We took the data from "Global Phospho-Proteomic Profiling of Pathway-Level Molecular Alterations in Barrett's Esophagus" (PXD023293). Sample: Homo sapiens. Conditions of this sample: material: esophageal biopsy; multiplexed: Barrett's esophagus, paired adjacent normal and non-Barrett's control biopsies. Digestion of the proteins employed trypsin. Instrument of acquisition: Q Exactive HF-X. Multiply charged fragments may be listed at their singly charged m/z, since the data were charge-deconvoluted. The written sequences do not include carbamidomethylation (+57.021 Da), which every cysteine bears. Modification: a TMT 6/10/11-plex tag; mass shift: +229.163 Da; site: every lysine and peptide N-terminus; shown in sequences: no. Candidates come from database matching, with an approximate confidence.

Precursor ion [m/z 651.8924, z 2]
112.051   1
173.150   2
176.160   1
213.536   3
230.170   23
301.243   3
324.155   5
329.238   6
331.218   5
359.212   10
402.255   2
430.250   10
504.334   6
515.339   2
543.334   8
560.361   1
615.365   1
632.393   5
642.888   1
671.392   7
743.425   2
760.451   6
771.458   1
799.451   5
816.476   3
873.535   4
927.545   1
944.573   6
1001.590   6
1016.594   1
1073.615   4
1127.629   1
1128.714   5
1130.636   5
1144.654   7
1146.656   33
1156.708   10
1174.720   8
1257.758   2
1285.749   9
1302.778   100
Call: EALQQKQ
Assignment confidence: 99%
Modifications: only the fixed ones; Backbone bonds with an ion: 6 of 6; Source protein: U6 snRNA-associated Sm-like protein LSm2 (LSM2, Q9Y333); Organism: Homo sapiens
Annotation:
112.051   1 "none"
173.150   2 "none"
176.160   1 "none"
213.536   3 "none"
230.170   23 "cleaved tag"
301.243   3 "none"
324.155   5 "none"
329.238   6 "none"
331.218   5 "a1"
359.212   10 "b1"
402.255   2 "a2"
430.250   10 "b2"
504.334   6 "y2"
515.339   2 "a3"
543.334   8 "b3"
560.361   1 "none"
615.365   1 "y3-NH3"
632.393   5 "y3"
642.888   1 "p-H2O++"
671.392   7 "b4"
743.425   2 "y4-NH3"
760.451   6 "y4"
771.458   1 "a5"
799.451   5 "b5"
816.476   3 "none"
873.535   4 "y5"
927.545   1 "y6-NH3"
944.573   6 "y6"
1001.590   6 "none"
1016.594   1 "none"
1073.615   4 "none"
1127.629   1 "none"
1128.714   5 "a6"
1130.636   5 "none"
1144.654   7 "none"
1146.656   33 "none"
1156.708   10 "b6"
1174.720   8 "none"
1257.758   2 "none"
1285.749   9 "none"
1302.778   100 "p"